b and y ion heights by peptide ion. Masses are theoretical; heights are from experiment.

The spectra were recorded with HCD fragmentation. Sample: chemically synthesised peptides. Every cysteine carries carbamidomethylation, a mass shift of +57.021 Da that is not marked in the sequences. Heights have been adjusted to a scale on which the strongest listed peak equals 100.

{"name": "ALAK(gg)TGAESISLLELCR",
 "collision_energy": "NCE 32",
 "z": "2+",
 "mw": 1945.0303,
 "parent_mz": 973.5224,
 "mass_to_charge": [175.1190,185.1284,256.1656,335.1496,448.2337,472.2458,498.3035,577.2762,599.3511,656.3726,690.3604,803.4444,845.9432,856.4523,881.4618,890.4764,1003.5605,1090.5925,1219.6351,1290.6722,1347.6937,1448.7413,1690.8793],
 "relInt": [11,21,9,10,25,8,13,23,6,3,19,16,6,4,4,46,19,45,39,23,97,100,5],
 "assignment": ["y1+","b2+","b3+","y2+","y3+","b9++","b4+","y4+","b5+","b6+","y5+","y6+","y14++","b8+","y15++","y7+","y8+","y9+","y10+","y11+","y12+","y13+","y14+"]}

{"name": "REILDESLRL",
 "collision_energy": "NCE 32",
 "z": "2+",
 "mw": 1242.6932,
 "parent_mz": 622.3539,
 "mass_to_charge": [132.1019,286.1510,288.2030,399.2350,401.2871,488.3191,512.3191,556.8066,617.3617,627.3461,732.3887,756.3887,843.4207,845.4727,956.5048,958.5568,1087.5994],
 "relInt": [6,5,4,4,4,25,8,35,83,100,12,27,30,16,20,16,21],
 "assignment": ["y1+","b2+","y2+","b3+","y3+","y4+","b4+","b9++","y5+","b5+","y6+","b6+","b7+","y7+","b8+","y8+","y9+"]}

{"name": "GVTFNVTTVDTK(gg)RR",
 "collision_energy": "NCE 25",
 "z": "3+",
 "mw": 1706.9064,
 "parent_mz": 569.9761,
 "mass_to_charge": [157.0972,258.1448,337.7065,495.2780,545.8018,595.3360,652.3575,674.4056,725.8917,767.4046,776.4155],
 "relInt": [10,7,2,2,23,17,65,2,45,3,100],
 "assignment": ["b2+","b3+","y4++","y7++","y8++","y9++","y10++","y4+","y11++","b13++","y12++"]}